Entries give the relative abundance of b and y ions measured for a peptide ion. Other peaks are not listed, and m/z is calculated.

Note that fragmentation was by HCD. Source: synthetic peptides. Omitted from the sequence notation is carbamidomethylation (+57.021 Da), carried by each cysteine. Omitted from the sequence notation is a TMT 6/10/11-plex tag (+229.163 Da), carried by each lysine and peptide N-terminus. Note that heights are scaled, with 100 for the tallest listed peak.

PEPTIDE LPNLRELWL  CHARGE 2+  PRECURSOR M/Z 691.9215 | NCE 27
132.102 | 1 <y1>
318.181 | 11 <y2>
343.254 | 100 <b1>
412.271 | 9 <b5^2>
476.793 | 11 <b6^2>
533.335 | 13 <b7^2>
554.350 | 2 <b3>
626.374 | 41 <b8^2>
667.434 | 2 <b4>
716.409 | 2 <y5>
1040.589 | 57 <y8>
1065.662 | 2 <b7>

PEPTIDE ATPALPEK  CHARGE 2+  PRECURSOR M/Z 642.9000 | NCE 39
301.207 | 50 <b1>
358.231 | 12 <y4^2>
376.276 | 35 <y1>
402.255 | 51 <b2>
505.318 | 4 <y2>
570.345 | 34 <b4>
602.371 | 100 <y3>
683.429 | 28 <b5>
715.455 | 14 <y4>
786.492 | 4 <y5>
883.545 | 26 <y6>
909.524 | 2 <b7>
984.593 | 4 <y7>

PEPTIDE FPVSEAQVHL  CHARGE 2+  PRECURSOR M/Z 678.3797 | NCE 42
132.102 | 2 <y1>
269.161 | 100 <y2>
284.166 | 9 <y5^2>
368.229 | 6 <y3>
377.239 | 89 <b1>
474.291 | 11 <b2>
567.325 | 2 <y5>
573.360 | 35 <b3>
660.392 | 26 <b4>
789.434 | 67 <b5>
860.472 | 47 <b6>
979.521 | 1 <y9>
988.530 | 46 <b7>
1087.599 | 5 <b8>

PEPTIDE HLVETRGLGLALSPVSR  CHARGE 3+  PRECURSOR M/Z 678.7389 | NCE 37
175.119 | 100 <y1>
184.118 | 4 <b1^2>
262.151 | 11 <y2>
367.229 | 45 <b1>
458.272 | 22 <y4>
480.313 | 37 <b2>
545.304 | 15 <y5>
579.382 | 22 <b3>
596.854 | 13 <b9^2>
653.396 | 24 <b10^2>
658.388 | 22 <y6>
663.896 | 27 <y13^2>
688.914 | 34 <b11^2>
708.424 | 22 <b4>
728.418 | 5 <y14^2>
729.425 | 27 <y7>
745.456 | 7 <b12^2>
788.972 | 12 <b13^2>
809.472 | 6 <b5>
899.531 | 32 <y9>
930.549 | 14 <b16^2>
1012.615 | 12 <y10>
1069.636 | 25 <y11>
1192.700 | 6 <b9>

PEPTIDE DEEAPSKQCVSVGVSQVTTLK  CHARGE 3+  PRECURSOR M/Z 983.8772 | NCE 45
345.197 | 59 <b1>
376.276 | 93 <y1>
474.240 | 49 <b2>
489.360 | 31 <y2>
590.407 | 28 <y3>
603.282 | 100 <b3>
608.335 | 15 <b7^2>
672.364 | 26 <b8^2>
674.319 | 65 <b4>
691.455 | 35 <y4>
752.379 | 36 <b9^2>
771.372 | 10 <b5>
790.524 | 14 <y5>
801.914 | 6 <b10^2>
845.430 | 17 <b11^2>
858.404 | 9 <b6>
923.474 | 14 <b13^2>
1005.614 | 9 <y7>

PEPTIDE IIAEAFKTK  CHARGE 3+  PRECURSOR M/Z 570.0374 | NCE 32
343.254 | 44 <b1>
376.276 | 14 <y1>
417.794 | 7 <y3^2>
456.338 | 19 <b2>
477.323 | 16 <y2>
491.328 | 12 <y4^2>
526.847 | 45 <y5^2>
591.368 | 11 <y6^2>
616.394 | 20 <b7^2>
626.887 | 44 <y7^2>
656.418 | 20 <b4>
666.918 | 9 <b8^2>
683.429 | 100 <y8^2>
727.455 | 10 <b5>
874.524 | 5 <b6>
1052.687 | 3 <y5>

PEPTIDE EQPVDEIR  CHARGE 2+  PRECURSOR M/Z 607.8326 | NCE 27
175.119 | 23 <y1>
288.203 | 100 <y2>
359.213 | 17 <b1>
417.246 | 40 <y3>
487.271 | 18 <b2>
532.273 | 1 <y4>
683.393 | 3 <b4>
728.394 | 4 <y6>
798.419 | 16 <b5>
856.452 | 3 <y7>
927.462 | 21 <b6>
1040.546 | 3 <b7>

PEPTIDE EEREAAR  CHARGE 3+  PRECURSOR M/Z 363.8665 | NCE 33
175.119 | 69 <y1>
246.156 | 34 <y2>
301.672 | 47 <y5^2>
317.193 | 58 <y3>
322.682 | 31 <b3^2>
359.213 | 57 <b1>
366.193 | 100 <y6^2>
387.203 | 16 <b4^2>
422.722 | 19 <b5^2>
446.236 | 54 <y4>
458.240 | 28 <b6^2>
488.255 | 32 <b2>

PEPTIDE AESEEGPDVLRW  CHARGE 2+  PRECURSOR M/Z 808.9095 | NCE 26
573.351 | 100 <y4>
706.865 | 50 <b11^2>
775.367 | 50 <b5>
842.452 | 50 <y7>
1044.468 | 100 <b8>

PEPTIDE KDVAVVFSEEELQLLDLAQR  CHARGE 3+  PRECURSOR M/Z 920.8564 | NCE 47
175.119 | 20 <y1>
294.218 | 2 <b1^2>
303.178 | 4 <y2>
351.731 | 100 <b2^2>
374.215 | 5 <y3>
401.265 | 42 <b3^2>
436.784 | 82 <b4^2>
486.318 | 51 <b5^2>
487.299 | 42 <y4>
535.852 | 22 <b6^2>
587.428 | 5 <b1>
602.326 | 6 <y5>
609.387 | 7 <b7^2>
652.903 | 3 <b8^2>
702.455 | 24 <b2>
715.410 | 9 <y6>
717.424 | 4 <b9^2>
781.945 | 2 <b10^2>
801.523 | 11 <b3>
828.494 | 5 <y7>
872.561 | 21 <b4>
956.552 | 4 <y8>
971.629 | 11 <b5>
1069.636 | 2 <y9>
1070.697 | 4 <b6>
1198.679 | 1 <y10>
1327.722 | 1 <y11>

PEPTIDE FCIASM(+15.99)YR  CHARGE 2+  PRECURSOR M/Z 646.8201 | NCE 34
175.119 | 100 <y1>
338.182 | 30 <y2>
377.239 | 60 <b1>
537.269 | 70 <b2>
643.287 | 10 <y5>
650.353 | 60 <b3>
721.390 | 80 <b4>
808.422 | 70 <b5>
916.402 | 20 <y7>
955.458 | 20 <b6>

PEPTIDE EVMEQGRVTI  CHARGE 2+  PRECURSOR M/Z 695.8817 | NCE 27
233.150 | 35 <y2>
332.218 | 4 <y3>
359.213 | 78 <b1>
458.281 | 48 <b2>
530.276 | 96 <b7^2>
545.341 | 13 <y5>
579.811 | 52 <b8^2>
589.322 | 26 <b3>
630.334 | 91 <b9^2>
673.399 | 96 <y6>
718.364 | 100 <b4>
802.442 | 13 <y7>
846.423 | 17 <b5>
903.444 | 4 <b6>
933.482 | 30 <y8>
1032.551 | 35 <y9>